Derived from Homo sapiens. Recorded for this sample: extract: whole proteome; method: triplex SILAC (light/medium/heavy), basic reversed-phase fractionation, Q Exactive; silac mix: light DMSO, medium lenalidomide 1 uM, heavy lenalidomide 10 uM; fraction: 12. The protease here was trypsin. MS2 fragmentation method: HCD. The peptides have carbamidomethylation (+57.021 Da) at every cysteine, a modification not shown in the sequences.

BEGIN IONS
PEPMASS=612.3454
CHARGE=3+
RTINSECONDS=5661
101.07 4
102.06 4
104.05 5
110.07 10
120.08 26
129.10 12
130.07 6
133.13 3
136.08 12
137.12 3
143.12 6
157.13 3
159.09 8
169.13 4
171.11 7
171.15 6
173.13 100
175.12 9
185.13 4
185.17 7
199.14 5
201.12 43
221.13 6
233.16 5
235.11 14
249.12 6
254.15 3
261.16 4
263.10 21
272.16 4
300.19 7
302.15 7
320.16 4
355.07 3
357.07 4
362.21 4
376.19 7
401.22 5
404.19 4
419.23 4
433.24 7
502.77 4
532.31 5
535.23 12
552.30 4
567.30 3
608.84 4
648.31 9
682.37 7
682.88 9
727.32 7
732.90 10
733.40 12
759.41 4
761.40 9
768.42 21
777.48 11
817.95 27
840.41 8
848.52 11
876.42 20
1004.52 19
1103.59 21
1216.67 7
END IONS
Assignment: SLVATFIVKDLLMNDR (0.99)
Modified residues: none | Theoretical neutral mass: 1834.0023 Da | Backbone bonds with an ion: 13 of 15 | Protein match: Sister chromatid cohesion protein PDS5 homolog B (PDS5B, Q9NTI5) | Position in protein: 787-802 | Neutral mass: 1834.014 Da | Residues the ladder does not order: S1-L2, N14-D15
Fragment matches:
104.05  Imm-M
120.08  Imm-F
143.12  internal VA-CO
171.11  internal VA
173.13  a2+
175.12  y1+
201.12  b2+
221.13  internal TF-CO
233.16  internal FI-CO
249.12  internal TF
254.15  internal VAT-H2O
261.16  internal FI
272.16  internal VAT
300.19  b3+
302.15  internal ATF-H2O
320.16  internal ATF
362.21  internal TFI
404.19  y3+
419.23  internal VATF
433.24  internal ATFI
502.77  y8++
535.23  y4+
552.30  y9++
608.84  y10++
648.31  y5+
682.37  y11++
682.88  y11++ isotope
732.90  y12++
733.40  y12++ isotope
759.41  y13-H2O++
761.40  y6+
768.42  y13++
817.95  y14++
876.42  y7+
1004.52  y8+
1103.59  y9+
1216.67  y10+